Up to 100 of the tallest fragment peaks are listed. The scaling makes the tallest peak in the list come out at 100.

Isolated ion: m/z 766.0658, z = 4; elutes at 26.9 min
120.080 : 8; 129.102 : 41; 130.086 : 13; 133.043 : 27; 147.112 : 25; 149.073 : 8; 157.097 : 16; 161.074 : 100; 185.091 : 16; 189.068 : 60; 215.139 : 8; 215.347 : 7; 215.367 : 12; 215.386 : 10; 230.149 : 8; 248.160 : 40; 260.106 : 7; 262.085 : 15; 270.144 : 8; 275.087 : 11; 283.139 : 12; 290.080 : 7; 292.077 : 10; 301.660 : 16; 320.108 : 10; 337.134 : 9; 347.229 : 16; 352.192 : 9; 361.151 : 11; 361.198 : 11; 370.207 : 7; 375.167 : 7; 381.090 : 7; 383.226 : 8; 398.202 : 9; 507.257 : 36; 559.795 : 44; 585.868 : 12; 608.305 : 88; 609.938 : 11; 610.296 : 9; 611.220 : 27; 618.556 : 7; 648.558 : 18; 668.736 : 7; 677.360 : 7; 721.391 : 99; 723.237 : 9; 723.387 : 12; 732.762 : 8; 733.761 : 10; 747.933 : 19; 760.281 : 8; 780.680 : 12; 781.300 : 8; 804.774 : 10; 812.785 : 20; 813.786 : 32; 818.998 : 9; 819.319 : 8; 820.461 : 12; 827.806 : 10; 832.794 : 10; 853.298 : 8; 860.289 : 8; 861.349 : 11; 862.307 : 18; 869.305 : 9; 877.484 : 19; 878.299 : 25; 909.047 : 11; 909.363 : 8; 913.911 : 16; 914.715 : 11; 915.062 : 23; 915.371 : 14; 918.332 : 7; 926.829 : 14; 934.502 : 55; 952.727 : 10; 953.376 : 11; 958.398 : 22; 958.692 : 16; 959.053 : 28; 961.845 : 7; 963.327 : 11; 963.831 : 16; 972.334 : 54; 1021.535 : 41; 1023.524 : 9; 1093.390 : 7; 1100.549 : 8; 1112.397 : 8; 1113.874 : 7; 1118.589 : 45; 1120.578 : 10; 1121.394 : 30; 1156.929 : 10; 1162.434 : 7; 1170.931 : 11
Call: GMMC(cam)QDHSC(cam)KPGQVC(cam)EPSGGVLTC(cam)VTK and a calcium ion in place of two protons (+37.947 Da), position not fixed by the fragments
Estimated confidence: 90%
Neutral mass: 3060.234 Da
Ion assignments:
- 129.102: y1-H2O+
- 130.086: y1-NH3+
- 133.043: imm C(cam)
- 147.112: y1+
- 157.097: GV internal
- 161.074: a2+
- 185.091: PS internal
- 189.068: b2+
- 215.139: LT internal
- 230.149: y2-H2O+
- 248.160: y2+
- 260.106: VC(cam) internal
- 262.085: TC(cam) internal
- 283.139: PGQ internal
- 292.077: MC(cam) internal
- 320.108: b3+
- 347.229: y3+
- 352.192: y6-H2O++
- 361.151: TC(cam)V internal
- 361.198: y6++
- 375.167: LTC(cam) internal
- 398.202: PSGGV internal
- 507.257: y4+
- 559.795: y11++
- 608.305: y5+
- 648.558: b16+++
- 721.391: y6+
- 747.933: b20+++
- 820.461: y7+
- 860.289: b7+
- 877.484: y8+
- 913.911: y17++
- 914.715: y24+++
- 934.502: y9+
- 958.398: y25+++
- 963.327: b16-H2O++
- 963.831: b16-NH3++
- 972.334: b16++
- 1021.535: y10+
- 1112.397: b20-H2O++
- 1118.589: y11+
- 1121.394: b20++
- 1162.434: b21-NH3++
- 1170.931: b21++

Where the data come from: Organism(s): Mus musculus. Sample details: material: prostate tissue small extracellular vesicles; extract: ultracentrifugation with iodixanol density cushion. The protease used was trypsin. The fragmentation method was HCD, and the measurements were made on Q Exactive HF.